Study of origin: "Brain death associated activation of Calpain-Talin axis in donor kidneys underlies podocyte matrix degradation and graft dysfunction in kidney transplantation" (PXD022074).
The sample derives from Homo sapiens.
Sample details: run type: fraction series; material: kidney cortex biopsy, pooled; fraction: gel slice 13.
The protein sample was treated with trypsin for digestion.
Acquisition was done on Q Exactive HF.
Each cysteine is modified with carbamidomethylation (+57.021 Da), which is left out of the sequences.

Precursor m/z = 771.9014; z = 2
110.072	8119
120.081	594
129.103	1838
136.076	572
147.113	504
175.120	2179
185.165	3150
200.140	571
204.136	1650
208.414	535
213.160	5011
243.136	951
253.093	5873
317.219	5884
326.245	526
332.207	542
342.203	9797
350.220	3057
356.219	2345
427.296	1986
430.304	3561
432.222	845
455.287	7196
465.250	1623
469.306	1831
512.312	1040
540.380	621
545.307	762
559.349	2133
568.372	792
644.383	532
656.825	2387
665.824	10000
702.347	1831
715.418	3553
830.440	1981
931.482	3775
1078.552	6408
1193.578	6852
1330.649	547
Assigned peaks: 110.072: Imm-H; 120.081: Imm-F; 175.120: y1; 185.165: a2; 213.160: b2; 253.093: HD internal; 332.207: b3-H2O; 350.220: b3; 432.222: y3; 465.250: b4; 545.307: y4; 644.383: y5; 656.825: y11-H2O^2; 665.824: y11^2; 715.418: y6; 830.440: y7; 931.482: y8; 1078.552: y9; 1193.578: y10; 1330.649: y11
Match: LVHDFTDAVIQER
Probability: 99%
Modifications: none; Calculated monoisotopic mass: 1541.7838 Da; Precursor error: +2.9 ppm; Share of listed intensity explained: 59%; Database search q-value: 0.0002; Observed mass: 1541.788 Da; Residues whose order the peaks leave open: L1-V2, Q11-E12